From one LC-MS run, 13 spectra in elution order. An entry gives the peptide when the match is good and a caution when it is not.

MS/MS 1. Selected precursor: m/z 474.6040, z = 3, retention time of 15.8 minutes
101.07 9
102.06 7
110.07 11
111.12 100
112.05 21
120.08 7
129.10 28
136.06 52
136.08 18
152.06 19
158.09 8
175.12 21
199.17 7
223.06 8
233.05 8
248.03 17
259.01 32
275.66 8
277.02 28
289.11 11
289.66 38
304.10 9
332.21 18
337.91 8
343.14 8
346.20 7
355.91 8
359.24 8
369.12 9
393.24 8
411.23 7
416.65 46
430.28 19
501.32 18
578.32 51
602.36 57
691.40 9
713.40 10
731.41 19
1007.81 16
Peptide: RHVGQIETAAALR [confident]
Molecular formula: C60H104N22O18; Bond coverage: 8 of 12; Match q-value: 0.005
Peak identities: 101.07 (Imm-Q); 102.06 (Imm-E); 110.07 (Imm-H); 158.09 (y1-NH3); 175.12 (y1); 289.66 (b5^2); 346.20 (b6^2); 359.24 (y3); 393.24 (b3); 430.28 (y4); 501.32 (y5); 578.32 (b5); 602.36 (y6); 691.40 (b6); 713.40 (y7-H2O); 731.41 (y7)

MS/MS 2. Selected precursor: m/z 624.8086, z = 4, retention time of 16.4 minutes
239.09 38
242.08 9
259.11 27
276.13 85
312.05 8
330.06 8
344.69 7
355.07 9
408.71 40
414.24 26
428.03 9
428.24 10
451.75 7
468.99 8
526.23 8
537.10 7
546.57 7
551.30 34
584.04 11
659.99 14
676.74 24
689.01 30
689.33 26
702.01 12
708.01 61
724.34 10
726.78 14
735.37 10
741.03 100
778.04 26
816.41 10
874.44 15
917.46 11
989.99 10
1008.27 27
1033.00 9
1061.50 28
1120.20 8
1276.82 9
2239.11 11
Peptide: FQVGSGSSSYARPAVADAGHHAPAR [probable]
Molecular formula: C107H162N36O34; Bond coverage: 9 of 24; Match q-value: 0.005
Peak identities: 259.11 (b2-NH3); 276.13 (b2); 344.69 (y6^2); 408.71 (y8^2); 414.24 (y4); 551.30 (y5); 659.99 (y20^3); 689.01 (y21^3); 689.33 (b14-H2O^2); 708.01 (y22^3); 741.03 (y23^3); 816.41 (y8); 917.46 (y18^2); 1033.00 (y21^2); 1061.50 (y22^2)

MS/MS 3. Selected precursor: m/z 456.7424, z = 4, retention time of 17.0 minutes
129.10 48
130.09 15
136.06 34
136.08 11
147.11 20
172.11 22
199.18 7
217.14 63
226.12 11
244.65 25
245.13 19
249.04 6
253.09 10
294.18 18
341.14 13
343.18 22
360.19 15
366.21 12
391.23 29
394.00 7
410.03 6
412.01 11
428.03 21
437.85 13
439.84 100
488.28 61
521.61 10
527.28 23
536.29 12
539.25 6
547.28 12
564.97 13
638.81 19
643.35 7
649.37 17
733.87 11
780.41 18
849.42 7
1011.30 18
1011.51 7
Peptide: MLIERHPTDDKPPFK [confident]
Molecular formula: C82H130N22O23S; Bond coverage: 10 of 14; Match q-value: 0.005
Peak identities: 129.10 (y1-H2O); 130.09 (y1-NH3); 147.11 (y1); 217.14 (a2); 244.65 (y4^2); 245.13 (b2); 294.18 (y2); 366.21 (y6^2); 391.23 (y3); 488.28 (y4); 527.28 (y13^3); 536.29 (int. IERH); 547.28 (b9^2); 564.97 (y14^3); 643.35 (b5); 733.87 (y12^2); 780.41 (b6)

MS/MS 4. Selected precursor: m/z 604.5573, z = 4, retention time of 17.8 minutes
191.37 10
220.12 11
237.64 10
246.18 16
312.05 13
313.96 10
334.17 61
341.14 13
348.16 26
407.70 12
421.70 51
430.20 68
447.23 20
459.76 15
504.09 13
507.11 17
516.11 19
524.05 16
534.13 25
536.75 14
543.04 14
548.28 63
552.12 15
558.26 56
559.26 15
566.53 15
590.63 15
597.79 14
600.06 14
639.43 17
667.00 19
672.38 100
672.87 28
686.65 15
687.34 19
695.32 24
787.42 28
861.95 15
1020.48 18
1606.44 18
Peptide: SRADQHFTEPPPRYSEASLVK [probable]
Molecular formula: C106H163N31O34; Bond coverage: 6 of 20; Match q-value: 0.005
Peak identities: 246.18 (y2); 348.16 (b6^2); 421.70 (b7^2); 430.20 (b4); 536.75 (b9^2); 558.26 (b5); 600.06 (prec-H2O^4); 672.38 (y12^2); 695.32 (b6); 787.42 (y14^2); 1020.48 (b18-NH3^2)

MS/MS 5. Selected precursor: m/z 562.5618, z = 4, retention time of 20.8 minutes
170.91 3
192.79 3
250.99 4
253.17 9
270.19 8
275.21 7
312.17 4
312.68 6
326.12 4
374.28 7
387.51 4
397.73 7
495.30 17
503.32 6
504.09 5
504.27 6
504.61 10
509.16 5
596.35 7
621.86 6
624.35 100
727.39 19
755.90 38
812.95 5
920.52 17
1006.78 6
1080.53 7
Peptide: LRPGAEIGPDAHIGNFVEVKK [probable]
Molecular formula: C101H163N29O29; Bond coverage: 9 of 20; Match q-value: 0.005
Peak identities: 253.17 (b2-NH3); 270.19 (b2); 275.21 (y2); 312.68 (b6^2); 374.28 (y3); 397.73 (b8^2); 495.30 (b5); 503.32 (y4); 504.27 (y14^3); 624.35 (b6); 727.39 (y13^2); 755.90 (y14^2); 920.52 (y8)

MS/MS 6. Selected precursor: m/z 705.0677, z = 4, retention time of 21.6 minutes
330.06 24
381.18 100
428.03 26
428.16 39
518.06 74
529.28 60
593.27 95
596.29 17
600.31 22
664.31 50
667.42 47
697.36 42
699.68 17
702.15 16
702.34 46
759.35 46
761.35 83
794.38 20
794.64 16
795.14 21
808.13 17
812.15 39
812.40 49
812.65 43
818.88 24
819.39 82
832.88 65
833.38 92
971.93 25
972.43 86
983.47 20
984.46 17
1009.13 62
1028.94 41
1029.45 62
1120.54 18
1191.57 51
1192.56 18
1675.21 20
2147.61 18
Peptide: VGEFHYLHHAPDGGFYDNPAEM[Oxidation]AAR [probable]
Molecular formula: C126H173N35O38S; Bond coverage: 10 of 24; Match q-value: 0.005
Peak identities: 381.18 (y7^2); 529.28 (y5-CH4SO); 593.27 (y5); 596.29 (b10^2); 600.31 (y6-CH4SO); 664.31 (y6); 697.36 (y7-CH4SO); 702.34 (b12^2); 759.35 (b14^2); 761.35 (y7); 832.88 (b15^2); 833.38 (b15^2 13C); 971.93 (b17^2); 972.43 (y9-H2O); 983.47 (b8); 1028.94 (b18^2); 1029.45 (b18^2 13C); 1120.54 (b9); 1191.57 (b10)

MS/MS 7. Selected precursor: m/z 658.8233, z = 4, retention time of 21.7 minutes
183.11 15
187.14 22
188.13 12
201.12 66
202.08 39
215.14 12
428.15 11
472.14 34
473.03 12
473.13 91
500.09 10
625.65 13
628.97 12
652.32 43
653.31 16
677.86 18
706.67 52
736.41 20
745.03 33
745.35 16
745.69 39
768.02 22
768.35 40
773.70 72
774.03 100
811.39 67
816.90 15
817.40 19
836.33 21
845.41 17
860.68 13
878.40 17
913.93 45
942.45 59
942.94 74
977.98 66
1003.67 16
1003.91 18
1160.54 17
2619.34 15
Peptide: VTLSNYAGGHMFYSRPDSGAAFRK [probable]
Molecular formula: C117H174N34O34S; Bond coverage: 9 of 23; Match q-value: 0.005
Peak identities: 183.11 (b2-H2O); 187.14 (int. TL-CO); 201.12 (b2); 202.08 (int. SN); 215.14 (int. TL); 652.32 (y18^3); 677.86 (y12^2); 706.67 (y19^3); 736.41 (y7); 773.70 (y21^3); 811.39 (y22^3); 816.90 (y14^2); 817.40 (y14^2 13C); 845.41 (b9-H2O); 913.93 (y16^2); 942.45 (y17^2); 942.94 (y17^2 13C); 977.98 (y18^2)

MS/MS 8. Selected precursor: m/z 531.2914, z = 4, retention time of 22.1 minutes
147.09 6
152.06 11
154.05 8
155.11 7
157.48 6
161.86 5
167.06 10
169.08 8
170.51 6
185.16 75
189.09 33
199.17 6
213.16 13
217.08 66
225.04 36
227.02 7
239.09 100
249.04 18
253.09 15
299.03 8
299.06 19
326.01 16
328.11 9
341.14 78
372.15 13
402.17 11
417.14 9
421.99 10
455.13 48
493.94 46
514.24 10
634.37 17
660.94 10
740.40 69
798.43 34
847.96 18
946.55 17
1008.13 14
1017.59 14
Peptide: IVSEVDPDLHAHLHGLITR [probable]
Molecular formula: C94H152N28O28; Bond coverage: 5 of 18; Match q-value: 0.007
Peak identities: 185.16 (a2); 213.16 (b2); 328.11 (int. DPD); 493.94 (y13^3); 634.37 (y11^2); 740.40 (y13^2); 946.55 (y8); 1017.59 (y9)

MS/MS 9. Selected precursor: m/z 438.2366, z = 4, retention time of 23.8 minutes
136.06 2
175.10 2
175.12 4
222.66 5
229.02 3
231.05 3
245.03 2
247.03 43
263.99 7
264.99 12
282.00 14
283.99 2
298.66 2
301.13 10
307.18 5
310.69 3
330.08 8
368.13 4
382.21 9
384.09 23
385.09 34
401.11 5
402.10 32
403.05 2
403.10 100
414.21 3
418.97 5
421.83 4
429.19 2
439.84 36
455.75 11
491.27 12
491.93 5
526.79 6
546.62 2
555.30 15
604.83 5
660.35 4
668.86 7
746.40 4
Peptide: LYHQVGAAFGFDRLR [confident]
Molecular formula: C81H120N24O20; Bond coverage: 10 of 14; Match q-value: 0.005
Peak identities: 175.12 (y1); 222.66 (y3^2); 382.21 (y6^2); 414.21 (b3); 455.75 (y7^2); 491.27 (y8^2); 491.93 (y13^3); 526.79 (y9^2); 555.30 (y10^2); 604.83 (y11^2); 660.35 (y12-NH3^2); 668.86 (y12^2); 746.40 (y6-NH3)

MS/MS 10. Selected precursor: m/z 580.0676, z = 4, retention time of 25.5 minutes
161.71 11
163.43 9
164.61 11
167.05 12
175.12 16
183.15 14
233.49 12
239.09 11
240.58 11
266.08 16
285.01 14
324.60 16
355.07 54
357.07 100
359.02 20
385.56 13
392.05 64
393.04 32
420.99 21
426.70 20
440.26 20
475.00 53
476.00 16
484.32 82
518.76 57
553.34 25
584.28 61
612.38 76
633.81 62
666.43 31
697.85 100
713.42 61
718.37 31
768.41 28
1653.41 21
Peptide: SRIDGGEHLAMVAGPLTGAPLVR [probable]
Molecular formula: C100H169N31O30S; Bond coverage: 9 of 22; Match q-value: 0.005
Peak identities: 175.12 (y1); 426.70 (b8^2); 484.32 (y4); 518.76 (b10^2); 584.28 (b11^2); 612.38 (y6); 633.81 (b12^2); 697.85 (b14^2); 713.42 (y7)

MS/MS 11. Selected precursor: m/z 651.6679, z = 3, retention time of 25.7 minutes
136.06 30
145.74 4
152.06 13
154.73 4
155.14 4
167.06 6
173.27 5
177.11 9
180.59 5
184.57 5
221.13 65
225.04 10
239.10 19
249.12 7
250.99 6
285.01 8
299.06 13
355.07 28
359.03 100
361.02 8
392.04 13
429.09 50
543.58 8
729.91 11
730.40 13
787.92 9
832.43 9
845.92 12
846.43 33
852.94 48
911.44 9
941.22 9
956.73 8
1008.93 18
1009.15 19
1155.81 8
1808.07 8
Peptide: TFMDGHRPPDRVIPAML [probable]
Molecular formula: C86H137N25O23S2; Bond coverage: 4 of 16; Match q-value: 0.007
Peak identities: 221.13 (a2); 249.12 (b2); 729.91 (y13^2); 730.40 (y13^2 13C); 845.92 (b15^2); 852.94 (y15^2); 911.44 (b16^2)

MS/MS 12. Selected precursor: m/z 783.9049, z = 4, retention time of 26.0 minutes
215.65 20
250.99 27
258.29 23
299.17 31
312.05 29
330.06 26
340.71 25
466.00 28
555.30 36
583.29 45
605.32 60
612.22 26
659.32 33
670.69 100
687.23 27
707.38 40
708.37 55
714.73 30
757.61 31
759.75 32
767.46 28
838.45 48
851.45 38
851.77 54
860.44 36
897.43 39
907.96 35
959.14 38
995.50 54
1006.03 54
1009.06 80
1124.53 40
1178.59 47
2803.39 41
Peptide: AVQFHPVTDEPVHFDLYRVDEHQLIK [possible]
Peak identities: 299.17 (b3); 555.30 (a5); 583.29 (b5); 707.38 (y11^2); 838.45 (y13^2); 907.96 (b16-H2O^2); 995.50 (b9); 1124.53 (b10)

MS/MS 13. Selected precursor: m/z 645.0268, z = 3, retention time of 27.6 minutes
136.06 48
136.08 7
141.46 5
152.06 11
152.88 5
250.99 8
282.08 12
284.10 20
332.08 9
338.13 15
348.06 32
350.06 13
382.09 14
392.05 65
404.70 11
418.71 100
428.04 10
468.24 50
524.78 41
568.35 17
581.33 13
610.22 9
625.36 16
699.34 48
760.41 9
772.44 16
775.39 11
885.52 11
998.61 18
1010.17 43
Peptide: GRGEALDHVLLFGPPGLGK [probable]
Molecular formula: C88H141N25O24; Bond coverage: 8 of 18; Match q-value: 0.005
Peak identities: 136.08 (b3^2); 418.71 (b8^2); 468.24 (b9^2); 524.78 (b10^2); 568.35 (y6); 581.33 (b11^2); 625.36 (y7); 699.34 (b7); 772.44 (y8); 885.52 (y9); 998.61 (y10)

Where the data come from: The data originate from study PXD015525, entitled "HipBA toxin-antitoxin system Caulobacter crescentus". Material from Caulobacter vibrioides NA1000 was analysed. The study examines three hipBA toxin-antitoxin modules in Caulobacter crescentus and their role in antibiotic persistence and phosphorylation of aminoacyl-tRNA synthetases. These runs are an initial phosphoproteome of unstressed wild-type NA1000 in exponential growth, analysed as strong cation exchange fractions enriched for phosphopeptides. Conditions of this sample: strain: NA1000; material: cells; genotype: wild type; time: exponential phase; medium: PYE; extract: SCX fraction, IMAC phosphopeptide enrichment. For digestion, trypsin was used. Peptides were fragmented with HCD and the spectra were recorded on Q Exactive.